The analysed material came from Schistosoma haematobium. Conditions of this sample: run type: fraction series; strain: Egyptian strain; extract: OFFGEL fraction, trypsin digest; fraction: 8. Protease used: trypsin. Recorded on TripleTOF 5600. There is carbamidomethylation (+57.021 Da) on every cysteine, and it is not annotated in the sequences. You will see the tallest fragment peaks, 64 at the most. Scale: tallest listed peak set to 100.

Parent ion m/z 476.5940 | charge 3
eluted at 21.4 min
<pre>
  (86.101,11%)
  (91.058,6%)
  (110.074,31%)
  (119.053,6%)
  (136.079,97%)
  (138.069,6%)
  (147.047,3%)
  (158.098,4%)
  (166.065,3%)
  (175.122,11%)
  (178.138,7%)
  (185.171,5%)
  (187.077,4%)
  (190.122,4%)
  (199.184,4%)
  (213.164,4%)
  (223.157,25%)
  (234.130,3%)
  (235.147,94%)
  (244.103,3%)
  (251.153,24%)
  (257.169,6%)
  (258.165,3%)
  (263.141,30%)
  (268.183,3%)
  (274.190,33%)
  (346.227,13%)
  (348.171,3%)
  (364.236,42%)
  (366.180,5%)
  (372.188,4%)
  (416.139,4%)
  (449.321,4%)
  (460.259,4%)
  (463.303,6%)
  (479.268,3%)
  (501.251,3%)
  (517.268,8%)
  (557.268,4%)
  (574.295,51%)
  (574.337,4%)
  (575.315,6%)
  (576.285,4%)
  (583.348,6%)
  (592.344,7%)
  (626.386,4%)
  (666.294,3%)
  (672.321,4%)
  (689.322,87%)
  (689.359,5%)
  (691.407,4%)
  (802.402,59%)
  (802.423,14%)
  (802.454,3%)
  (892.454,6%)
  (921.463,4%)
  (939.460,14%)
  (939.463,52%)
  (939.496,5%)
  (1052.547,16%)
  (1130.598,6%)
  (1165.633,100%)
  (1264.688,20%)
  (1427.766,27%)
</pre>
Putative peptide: YVLLHIDGGGEVR (99%)
Mods: none
Molecular formula: C64H102N18O19
Theoretical neutral mass: 1426.7569 Da
Matched intensity: 65%
Cleavages seen: 11 of 12
Protein match: Cofilin (MS3_05026, A0A095AQX5)
Taxon: Schistosoma haematobium
Fragment ions:
<pre>
  (86.101,11%) = ?
  (91.058,6%) = ?
  (110.074,31%) = imm(H)
  (119.053,6%) = ?
  (136.079,97%) = ?
  (138.069,6%) = ?
  (147.047,3%) = ?
  (158.098,4%) = ?
  (166.065,3%) = ?
  (175.122,11%) = y1
  (178.138,7%) = ?
  (185.171,5%) = ?
  (187.077,4%) = ?
  (190.122,4%) = ?
  (199.184,4%) = ?
  (213.164,4%) = ?
  (223.157,25%) = ?
  (234.130,3%) = ?
  (235.147,94%) = a2
  (244.103,3%) = ?
  (251.153,24%) = ?
  (257.169,6%) = ?
  (258.165,3%) = ?
  (263.141,30%) = b2
  (268.183,3%) = ?
  (274.190,33%) = y2
  (346.227,13%) = ?
  (348.171,3%) = ?
  (364.236,42%) = internal-LLH
  (366.180,5%) = internal-HID
  (372.188,4%) = ?
  (416.139,4%) = ?
  (449.321,4%) = ?
  (460.259,4%) = y4
  (463.303,6%) = internal-VLLH
  (479.268,3%) = ?
  (501.251,3%) = ?
  (517.268,8%) = y5
  (557.268,4%) = y6-NH3
  (574.295,51%) = y6
  (574.337,4%) = ?
  (575.315,6%) = ?
  (576.285,4%) = ?
  (583.348,6%) = ?
  (592.344,7%) = ?
  (626.386,4%) = ?
  (666.294,3%) = ?
  (672.321,4%) = ?
  (689.322,87%) = y7
  (689.359,5%) = ?
  (691.407,4%) = ?
  (802.402,59%) = y8
  (802.423,14%) = ?
  (802.454,3%) = ?
  (892.454,6%) = ?
  (921.463,4%) = y9-H2O
  (939.460,14%) = ?
  (939.463,52%) = y9
  (939.496,5%) = ?
  (1052.547,16%) = y10
  (1130.598,6%) = ?
  (1165.633,100%) = y11
  (1264.688,20%) = y12
  (1427.766,27%) = prec
</pre>